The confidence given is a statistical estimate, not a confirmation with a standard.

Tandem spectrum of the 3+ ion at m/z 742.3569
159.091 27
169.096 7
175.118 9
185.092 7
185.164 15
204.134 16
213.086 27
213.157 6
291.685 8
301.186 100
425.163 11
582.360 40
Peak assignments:
* 159.09 = imm. W
* 169.10 = internal-AP
* 185.09 = internal-PD-CO
* 185.16 = a2
* 204.13 = y2
* 213.09 = internal-PD
* 213.16 = b2
* 291.69 = y6++
* 301.19 = y3
* 582.36 = y6
Call: LVWNWDSGNPDETEPLAPGK
Assignment confidence: 60%
Competing matches: something unlisted - 40%
Neutral mass: 2224.049 Da

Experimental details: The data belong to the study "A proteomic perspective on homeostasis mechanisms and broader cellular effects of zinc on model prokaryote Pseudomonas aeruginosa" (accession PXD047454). The sample derives from Pseudomonas aeruginosa PAO1. Sample details: material: cells; medium: M9 minimal medium; time: 16 h (mid-log phase). enzyme=trypsin. For these measurements the instrument was Q Exactive.